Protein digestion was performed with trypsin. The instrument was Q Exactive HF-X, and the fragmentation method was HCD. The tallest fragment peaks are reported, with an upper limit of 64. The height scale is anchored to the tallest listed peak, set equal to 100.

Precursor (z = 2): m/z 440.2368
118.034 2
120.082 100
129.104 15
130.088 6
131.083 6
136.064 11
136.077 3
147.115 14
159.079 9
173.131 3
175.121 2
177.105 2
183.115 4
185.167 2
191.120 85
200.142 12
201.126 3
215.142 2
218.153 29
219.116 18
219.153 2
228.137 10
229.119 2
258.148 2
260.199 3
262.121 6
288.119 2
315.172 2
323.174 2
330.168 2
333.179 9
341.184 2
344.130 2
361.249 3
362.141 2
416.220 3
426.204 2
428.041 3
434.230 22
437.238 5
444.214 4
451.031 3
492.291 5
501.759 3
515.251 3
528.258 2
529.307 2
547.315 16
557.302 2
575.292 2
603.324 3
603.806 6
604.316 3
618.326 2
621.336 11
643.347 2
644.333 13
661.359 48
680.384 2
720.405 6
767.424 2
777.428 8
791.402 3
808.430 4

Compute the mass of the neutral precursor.
It comes to 878.459 Da, via (m/z − 1.00728) × 2.

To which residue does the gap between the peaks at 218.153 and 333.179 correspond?
The residue mass of aspartate (D) is 115.027, which matches the gap of 115.026.

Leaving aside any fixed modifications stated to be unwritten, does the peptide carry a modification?
No, none.

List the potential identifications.
AFNLTDAK, 99%

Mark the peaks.
F immonium = 120.082 | a2+ = 191.120 | y6+ = 661.359 | y2+ = 218.153 | y4+ = 434.230 | b2+ = 219.116 | y5+ = 547.315 | y1-H2O+ = 129.104 | y1+ = 147.115 | y6-NH3+ = 644.333 | y2-H2O+ = 200.142 | internal NL = 228.137 | y3+ = 333.179 | y1-NH3+ = 130.088 | internal FN = 262.121 | y7+ = 808.430 | internal NLTD = 444.214 | y2-NH3+ = 201.126 | y4-H2O+ = 416.220 | y7-NH3+ = 791.402 | y6-H2O+ = 643.347 | internal LT = 215.142 | y5-H2O+ = 529.307 | internal LTD = 330.168 | y3-H2O+ = 315.172
Apparently also in the isolation window: TGVEMTLK (2+), giving b2+ = 159.079 | b3+ = 258.148 | y2+ = 260.199 | y3+ = 361.249 | y4+ = 492.291 | y5+ = 621.336 | y6+ = 720.405 | y7+ = 777.428